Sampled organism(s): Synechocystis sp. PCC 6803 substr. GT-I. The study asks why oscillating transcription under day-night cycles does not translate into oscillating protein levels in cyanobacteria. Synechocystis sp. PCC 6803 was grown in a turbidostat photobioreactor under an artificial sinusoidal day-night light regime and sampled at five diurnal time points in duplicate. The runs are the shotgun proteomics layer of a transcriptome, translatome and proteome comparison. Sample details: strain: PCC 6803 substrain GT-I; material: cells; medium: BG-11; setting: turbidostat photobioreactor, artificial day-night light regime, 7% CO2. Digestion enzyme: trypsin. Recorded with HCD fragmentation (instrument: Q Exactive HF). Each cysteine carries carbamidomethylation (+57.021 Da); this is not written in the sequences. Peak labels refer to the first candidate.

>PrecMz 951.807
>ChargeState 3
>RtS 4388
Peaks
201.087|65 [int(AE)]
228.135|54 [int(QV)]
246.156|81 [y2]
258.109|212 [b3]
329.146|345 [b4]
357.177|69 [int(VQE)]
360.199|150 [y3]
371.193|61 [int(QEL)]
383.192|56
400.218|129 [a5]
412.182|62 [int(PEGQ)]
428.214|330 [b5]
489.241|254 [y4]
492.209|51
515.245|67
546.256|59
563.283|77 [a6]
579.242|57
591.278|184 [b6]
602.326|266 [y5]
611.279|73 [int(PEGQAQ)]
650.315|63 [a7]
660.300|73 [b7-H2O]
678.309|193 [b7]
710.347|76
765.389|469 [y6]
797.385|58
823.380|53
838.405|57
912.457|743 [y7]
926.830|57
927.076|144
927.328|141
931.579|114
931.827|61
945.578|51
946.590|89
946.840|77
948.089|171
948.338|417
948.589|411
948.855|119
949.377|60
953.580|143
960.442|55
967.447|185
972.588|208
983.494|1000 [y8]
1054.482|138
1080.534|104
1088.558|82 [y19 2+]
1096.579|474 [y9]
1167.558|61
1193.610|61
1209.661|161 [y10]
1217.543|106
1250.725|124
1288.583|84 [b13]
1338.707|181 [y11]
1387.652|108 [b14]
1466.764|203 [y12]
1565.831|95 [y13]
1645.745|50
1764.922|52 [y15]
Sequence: GAEAVYSPEGQAQVQELIAFYLENAR
Confidence in the match: near certain, 99%
Alternatives: none in contention
Modifications: none
Elemental formula: C127H193N33O42
Calculated mass: 2852.3981 Da
Cleavages seen: 18 of 25
From protein: LL-diaminopimelate aminotransferase (dapL, Q55828)
Neutral mass: 2852.399 Da
Order not shown by the fragments: G1-E3, P8-Q11, A12-Q13, A25-R26